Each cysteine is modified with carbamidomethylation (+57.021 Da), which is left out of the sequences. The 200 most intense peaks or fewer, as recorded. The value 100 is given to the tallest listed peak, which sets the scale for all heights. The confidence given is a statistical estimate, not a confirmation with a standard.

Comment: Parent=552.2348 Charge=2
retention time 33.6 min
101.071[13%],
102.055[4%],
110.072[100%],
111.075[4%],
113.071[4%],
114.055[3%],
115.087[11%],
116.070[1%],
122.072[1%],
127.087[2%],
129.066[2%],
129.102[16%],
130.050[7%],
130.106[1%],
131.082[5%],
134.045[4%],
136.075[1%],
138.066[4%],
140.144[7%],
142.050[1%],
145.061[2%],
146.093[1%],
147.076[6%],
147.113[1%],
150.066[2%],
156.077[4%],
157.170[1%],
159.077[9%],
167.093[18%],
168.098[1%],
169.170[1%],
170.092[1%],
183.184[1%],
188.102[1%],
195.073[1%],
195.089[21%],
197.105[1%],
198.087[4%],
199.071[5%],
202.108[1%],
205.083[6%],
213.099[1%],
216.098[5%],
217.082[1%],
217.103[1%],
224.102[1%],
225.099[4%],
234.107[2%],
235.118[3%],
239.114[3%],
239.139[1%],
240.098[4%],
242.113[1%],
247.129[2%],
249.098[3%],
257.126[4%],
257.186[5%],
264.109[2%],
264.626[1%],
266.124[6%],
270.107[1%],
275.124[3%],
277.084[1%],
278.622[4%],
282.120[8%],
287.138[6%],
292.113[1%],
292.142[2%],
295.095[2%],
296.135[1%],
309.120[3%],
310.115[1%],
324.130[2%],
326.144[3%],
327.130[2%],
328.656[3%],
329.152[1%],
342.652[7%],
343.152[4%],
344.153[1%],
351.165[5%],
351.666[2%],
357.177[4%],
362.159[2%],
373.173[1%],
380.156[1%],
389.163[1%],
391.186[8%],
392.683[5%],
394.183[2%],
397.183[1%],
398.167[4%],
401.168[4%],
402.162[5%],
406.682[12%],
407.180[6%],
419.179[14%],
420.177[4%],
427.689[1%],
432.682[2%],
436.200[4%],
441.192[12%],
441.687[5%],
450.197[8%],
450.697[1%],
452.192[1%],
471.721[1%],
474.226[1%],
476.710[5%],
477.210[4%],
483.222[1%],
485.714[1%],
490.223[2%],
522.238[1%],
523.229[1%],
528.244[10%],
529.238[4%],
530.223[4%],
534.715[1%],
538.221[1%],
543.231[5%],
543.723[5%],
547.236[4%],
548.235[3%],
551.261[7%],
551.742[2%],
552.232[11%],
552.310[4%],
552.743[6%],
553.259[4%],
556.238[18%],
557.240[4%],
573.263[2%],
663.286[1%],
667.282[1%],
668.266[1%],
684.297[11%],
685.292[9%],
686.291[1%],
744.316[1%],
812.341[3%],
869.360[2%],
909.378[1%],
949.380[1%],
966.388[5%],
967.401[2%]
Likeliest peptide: HGSHHQQSAD (prob. 99%)
Modifications: none; Error: +0.9 ppm; Share of listed intensity explained: 65%; Precursor neutral mass: 1102.455 Da
Ion assignments: 110.072 -> imm(H), 195.089 -> b2, 167.093 -> a2, 556.238 -> b5, 419.179 -> b4, 101.071 -> imm(Q), 441.192 -> b8-H2O 2+, 406.682 -> b7 2+, 684.297 -> b6, 552.232 -> prec 2+, 528.244 -> a5, 685.292 -> y6, 159.077 -> int(SA), 450.197 -> b8 2+, 282.120 -> b3, 391.186 -> a4, 342.652 -> b6 2+, 205.083 -> y2, 266.124 -> int(HQ), 407.180 -> b7 2+ iso1, 287.138 -> int(QSA), 543.723 -> prec-NH3 2+, 476.710 -> b9-H2O 2+, 543.231 -> prec-H2O 2+, 402.162 -> y4-H2O, 131.082 -> int(SA-CO), 216.098 -> int(QS), 441.687 -> b8-NH3 2+, 225.099 -> int(SH), 134.045 -> y1, 343.152 -> b6 2+ iso1, 420.177 -> y4, 401.168 -> b4-H2O, 477.210 -> b9-H2O 2+ iso1, 557.240 -> b5 iso1, 398.167 -> b7-NH3 2+, 111.075 -> imm(H) iso1, 198.087 -> int(QS-H2O), 257.126 -> int(QQ), 530.223 -> y5-H2O, 278.622 -> b5 2+, 275.124 -> int(HH), 362.159 -> int(SHH), 394.183 -> int(HQQ), 247.129 -> int(HH-CO), 145.061 -> int(GS), 264.109 -> b3-H2O, 485.714 -> b9 2+, 292.113 -> y3, 668.266 -> y6-NH3, 450.697 -> b8 2+ iso1, 909.378 -> y8, 949.380 -> y9-NH3, 197.105 -> int(SH-CO), 686.291 -> y6 iso1, 538.221 -> b5-H2O, 168.098 -> a2 iso1, 217.103 -> int(QS) iso1, 188.102 -> int(QS-CO)

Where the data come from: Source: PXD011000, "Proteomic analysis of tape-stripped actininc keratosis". Origin (species): Homo sapiens. Recorded for this sample: material: skin stratum corneum (tape strip); clinical group: normal skin. The sample was digested using trypsin. Instrument = Q Exactive; fragmentation = HCD.